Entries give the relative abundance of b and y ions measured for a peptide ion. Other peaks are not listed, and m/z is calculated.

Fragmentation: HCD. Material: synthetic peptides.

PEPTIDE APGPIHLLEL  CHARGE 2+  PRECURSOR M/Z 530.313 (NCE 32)
132.102 75 y1
169.097 49 b2
226.119 22 b3
261.145 19 y2
343.703 21 b7²⁺
494.795 100 y9²⁺
624.372 21 y5
686.398 40 b7
799.482 49 b8
834.508 30 y7
891.530 61 y8
928.525 28 b9

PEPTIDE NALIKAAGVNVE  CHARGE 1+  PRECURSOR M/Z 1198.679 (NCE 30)
186.087 13 b2
299.171 100 b3
412.255 35 b4
540.350 16 b5
611.388 41 b6
659.336 3 y7
682.425 29 b7
739.446 10 b8
787.431 21 y8
838.515 23 b9
900.515 8 y9
952.557 11 b10
1013.599 4 y10
1051.626 12 b11

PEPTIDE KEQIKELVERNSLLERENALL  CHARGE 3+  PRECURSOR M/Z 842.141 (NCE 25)
132.102 17 y1
245.186 11 y2
258.145 11 b2
386.203 17 b3
499.287 22 b4
627.382 22 b5
684.386 11 b11²⁺
714.402 17 y12²⁺
715.410 11 y6
756.425 56 b6
778.923 11 y13²⁺
784.444 17 b13²⁺
828.457 33 y14²⁺
840.986 11 b14²⁺
884.999 44 y15²⁺
905.507 22 b15²⁺
949.521 83 y16²⁺
983.558 11 b16²⁺
1013.568 100 y17²⁺
1070.110 50 y18²⁺
1070.620 50 y9
1134.140 89 y19²⁺
1140.619 17 b19²⁺
1198.661 56 y20²⁺

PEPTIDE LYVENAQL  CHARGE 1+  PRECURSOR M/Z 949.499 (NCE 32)
260.160 22 y2
277.155 100 b2
331.198 11 y3
376.223 28 b3
505.266 18 b4
574.283 24 y5
619.309 9 b5
690.346 33 b6
818.404 3 b7

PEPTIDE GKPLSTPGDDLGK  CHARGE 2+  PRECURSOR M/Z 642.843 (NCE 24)
147.113 1 y1
186.124 24 b2
204.134 2 y2
283.176 1 b3
317.218 6 y3
396.261 3 b4
432.245 3 y4
483.293 2 b5
541.280 6 b11²⁺
550.285 100 y11²⁺
584.340 4 b6
614.333 1 y12²⁺
701.346 14 y7
802.394 6 y8
853.441 2 b9
889.426 16 y9
968.468 4 b10
1002.510 4 y10
1081.552 2 b11
1099.563 37 y11

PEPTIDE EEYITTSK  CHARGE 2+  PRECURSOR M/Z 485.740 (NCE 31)
147.113 9 y1
234.145 26 y2
259.092 10 b2
335.193 28 y3
356.697 3 y6²⁺
436.240 100 y4
549.324 33 y5
712.388 34 y6
841.430 4 y7

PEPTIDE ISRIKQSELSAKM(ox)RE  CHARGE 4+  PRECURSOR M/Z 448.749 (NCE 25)
363.735 17 b6²⁺
425.726 17 y7²⁺
533.763 25 y9²⁺
560.302 100 y14³⁺
597.793 8 y10²⁺
598.404 8 b5